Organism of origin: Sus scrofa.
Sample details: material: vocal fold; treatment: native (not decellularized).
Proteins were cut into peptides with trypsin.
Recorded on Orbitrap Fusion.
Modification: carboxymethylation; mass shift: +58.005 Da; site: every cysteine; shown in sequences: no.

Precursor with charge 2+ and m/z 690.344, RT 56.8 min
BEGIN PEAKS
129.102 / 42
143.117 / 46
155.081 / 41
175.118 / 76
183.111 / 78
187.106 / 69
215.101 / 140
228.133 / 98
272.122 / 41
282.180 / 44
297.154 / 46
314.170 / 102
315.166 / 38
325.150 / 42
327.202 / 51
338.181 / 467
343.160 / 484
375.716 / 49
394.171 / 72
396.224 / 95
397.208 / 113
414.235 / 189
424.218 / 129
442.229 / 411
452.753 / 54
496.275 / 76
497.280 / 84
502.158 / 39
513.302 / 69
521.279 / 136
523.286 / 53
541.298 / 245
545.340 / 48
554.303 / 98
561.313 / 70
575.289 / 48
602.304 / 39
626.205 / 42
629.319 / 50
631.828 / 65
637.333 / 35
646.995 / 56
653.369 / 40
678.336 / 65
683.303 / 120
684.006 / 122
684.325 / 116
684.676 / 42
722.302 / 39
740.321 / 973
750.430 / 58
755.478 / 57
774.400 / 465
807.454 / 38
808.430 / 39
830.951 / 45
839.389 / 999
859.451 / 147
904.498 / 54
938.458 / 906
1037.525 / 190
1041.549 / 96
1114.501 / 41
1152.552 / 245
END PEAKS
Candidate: GAVDVVVGETDYR
Confidence in the match: near certain
Other contenders: nothing close
Modified residues: none; Chemical formula: C59H94N16O22; Calculated monoisotopic mass: 1378.6729 Da; Matched intensity: 66%; Bonds covered: 8 of 12; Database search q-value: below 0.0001; Order not shown by the fragments: G1-V3, E9-D11
Peak annotations:
mz,ion
175.118,y1 +R
338.181,y2 +Y
683.303,y5 +ETD
740.321,y6 +G
839.389,y7 +V
938.458,y8 +V
1037.525,y9 +V
1152.552,y10 +D
228.133,b3 +GAV
343.160,b4 +D
442.229,b5 +V
541.298,b6 +V
325.150,b4-H2O
424.218,b5-H2O
523.286,b6-H2O
315.166,a4
414.235,a5
513.302,a6
187.106,int VD-CO
215.101,int VD
314.170,int VDV